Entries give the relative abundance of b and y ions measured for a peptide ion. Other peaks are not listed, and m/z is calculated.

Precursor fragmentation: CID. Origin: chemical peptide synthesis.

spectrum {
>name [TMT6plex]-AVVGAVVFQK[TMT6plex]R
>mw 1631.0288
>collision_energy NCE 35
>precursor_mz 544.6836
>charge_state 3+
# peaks
[175.119, 230] y1
[266.692, 30] y2²⁺
[301.207, 200] b1
[330.721, 20] y3²⁺
[400.276, 210] b2
[404.256, 60] y4²⁺
[453.790, 100] y5²⁺
[499.344, 160] b3
[503.324, 260] y6²⁺
[532.377, 160] y2
[556.366, 130] b4
[567.353, 250] y8²⁺
[616.887, 320] y9²⁺
[627.403, 440] b5
[660.435, 90] y3
[666.422, 620] y10²⁺
[726.471, 520] b6
[729.466, 1000] b10²⁺
[807.504, 110] y4
[825.540, 190] b7
[906.572, 70] y5
[972.608, 40] b8
[1005.641, 20] y6
[1076.678, 30] y7
[1100.667, 10] b9
[1133.699, 50] y8
}

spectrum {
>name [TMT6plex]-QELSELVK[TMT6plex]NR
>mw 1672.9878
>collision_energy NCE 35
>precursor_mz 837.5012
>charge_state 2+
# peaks
[289.162, 40] y2
[358.229, 450] b1
[429.790, 30] y5²⁺
[487.271, 1000] b2
[537.827, 30] y7²⁺
[594.369, 250] y8²⁺
[600.355, 560] b3
[646.420, 460] y3
[658.890, 130] y9²⁺
[687.387, 300] b4
[693.424, 130] b8²⁺
[745.488, 290] y4
[750.445, 530] b9²⁺
[816.430, 1000] b5
[858.572, 790] y5
[929.514, 350] b6
[987.615, 300] y6
[1028.583, 350] b7
[1074.647, 830] y7
[1187.731, 840] y8
[1316.774, 750] y9
[1385.840, 150] b8
[1499.883, 530] b9
}

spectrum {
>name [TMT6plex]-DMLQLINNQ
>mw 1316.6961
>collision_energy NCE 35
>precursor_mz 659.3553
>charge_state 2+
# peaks
[261.119, 50] y2
[345.197, 100] b1
[375.162, 430] y3
[476.238, 50] b2
[488.246, 160] y4
[589.322, 130] b3
[601.330, 110] y5
[717.380, 270] b4
[729.389, 80] y6
[830.464, 490] b5
[842.473, 30] y7
[943.548, 1000] b6
[973.514, 30] y8
[1057.591, 230] b7
[1171.634, 170] b8
}